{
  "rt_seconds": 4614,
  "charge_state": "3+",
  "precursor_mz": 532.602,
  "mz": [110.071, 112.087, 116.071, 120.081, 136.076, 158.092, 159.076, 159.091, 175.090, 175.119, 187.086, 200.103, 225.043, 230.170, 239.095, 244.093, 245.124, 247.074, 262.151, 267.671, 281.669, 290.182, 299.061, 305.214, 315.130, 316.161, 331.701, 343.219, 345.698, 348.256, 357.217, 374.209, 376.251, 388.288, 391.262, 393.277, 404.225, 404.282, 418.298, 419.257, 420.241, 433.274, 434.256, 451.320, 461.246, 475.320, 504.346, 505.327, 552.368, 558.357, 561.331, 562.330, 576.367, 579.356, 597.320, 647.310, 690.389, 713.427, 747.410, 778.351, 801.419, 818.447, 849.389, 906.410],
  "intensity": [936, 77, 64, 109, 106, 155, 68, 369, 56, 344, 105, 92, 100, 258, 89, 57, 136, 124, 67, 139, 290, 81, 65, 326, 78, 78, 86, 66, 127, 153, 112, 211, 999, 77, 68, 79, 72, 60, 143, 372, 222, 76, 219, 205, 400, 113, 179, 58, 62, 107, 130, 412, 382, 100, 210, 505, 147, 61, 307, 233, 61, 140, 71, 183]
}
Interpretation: [TMTpro]-AWQGAMDAGAASR, probability 99%
PTMs: a TMTpro tag on the N-terminus | Bonds covered: 10 of 12 | Species: Homo sapiens | Stretches of unproven order: D7-A8
Fragment assignments: b1 376.251, y7 647.310, b2 562.330, y5 461.246, imm. W 159.091, y1 175.119, intact tag 305.214, b4 747.410, y8 778.351, y10 906.410, y1-NH3 158.092, a1 348.256, b3 690.389, b5 818.447, y2-NH3 245.124, int. MD 247.074, int. AGA 200.103, int. DAGA 315.130, y3-NH3 316.161, imm. R-NH3 112.087, y4 404.225, y9 849.389, int. AS 159.076, y2 262.151, b5-NH3 801.419, int. DAG 244.093

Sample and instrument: Organism: Homo sapiens. Proteolysis was carried out with trypsin. The instrument was Orbitrap Exploris 480, and the fragmentation method was HCD.